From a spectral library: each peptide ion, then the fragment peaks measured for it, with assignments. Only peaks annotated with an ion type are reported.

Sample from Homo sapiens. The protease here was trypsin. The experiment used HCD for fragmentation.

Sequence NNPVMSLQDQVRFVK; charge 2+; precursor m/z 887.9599
120.080	11	imm. F
129.102	11	y1-H2O
130.086	14	y1-NH3
147.112	7	y1
169.132	72	internal-PV-CO
197.128	38	internal-PV
212.066	18	b2-NH3
229.091	52	b2
309.118	40	b3-NH3
326.144	70	b3
397.220	13	a4
408.186	43	b4-NH3
425.215	21	b4
539.228	15	b5-NH3
549.345	39	y4
625.278	10	b6-H2O
667.358	12	y11-NH3^2
675.862	18	y11^2
773.922	100	y13^2
776.476	62	y6
891.490	41	y7
1019.559	49	y8
1132.653	43	y9
1219.669	63	y10
1350.730	69	y11
1449.781	17	y12
1546.846	35	y13
Posterior probability: 99%

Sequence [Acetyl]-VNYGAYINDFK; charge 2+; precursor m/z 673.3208
101.071	5	internal-GA-CO
114.091	100	a1
120.081	25	imm. F
129.065	11	internal-GA
129.102	11	y1-H2O
136.076	35	imm. Y
147.113	18	y1
193.097	7	internal-YG-CO
221.092	5	internal-YG
228.135	19	a2
238.118	12	b2-H2O
239.105	16	b2-NH3
256.129	88	b2
292.129	13	internal-YGA
294.181	22	y2
335.134	5	internal-NYG
343.160	7	internal-IND
401.182	5	b3-H2O
402.167	7	b3-NH3
409.212	12	y3
459.188	30	b4-NH3
462.234	5	internal-AYIN
476.215	8	b4
523.250	45	y4
530.228	9	b5-NH3
636.334	38	y5
799.397	41	y6
870.435	34	y7
927.457	79	y8
1090.520	69	y9
1204.559	28	y10
Posterior probability: 99%

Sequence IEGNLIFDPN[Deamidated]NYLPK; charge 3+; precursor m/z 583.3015
120.081	100	imm. F
129.102	13	y1-H2O
136.076	26	imm. Y
147.113	14	y1
215.139	10	a2
226.155	8	y2-H2O
227.175	7	internal-LI
243.136	13	b2
244.165	47	y2
263.103	29	internal-FD
283.103	10	internal-EGN-H2O
285.155	13	internal-GNL
301.115	18	internal-EGN
327.130	13	internal-PN[Deamidated]N
357.250	10	y3
386.203	13	a4
396.188	11	b4-H2O
414.198	42	b4
423.722	58	y7^2
490.194	11	internal-PN[Deamidated]NY
499.287	21	a5
509.270	7	b5-H2O
510.257	23	b5-NH3
527.282	42	b5
603.279	30	internal-PN[Deamidated]NYL
623.340	8	b6-NH3
634.359	14	y5
640.367	9	b6
749.383	32	y6
846.435	87	y7
1108.542	8	y9
Posterior probability: 95%

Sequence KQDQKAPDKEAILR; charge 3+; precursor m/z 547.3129
175.120	38	y1
240.135	32	b2-NH3
350.193	10	b6^2
365.235	15	y6^2
443.228	12	internal-DQKA
471.276	65	y8^2
472.326	47	y4
483.226	9	b4-NH3
506.797	10	y9^2
520.282	9	b9^2
520.784	10	b9^2 13C
541.637	100	parent-NH3^3
601.375	55	y5
634.872	24	y11^2
692.385	52	y12^2
729.464	51	y6
747.403	14	y13-H2O^2
747.908	35	y13-NH3^2
756.416	66	y13^2
941.547	96	y8
1012.588	26	y9
Posterior probability: 99%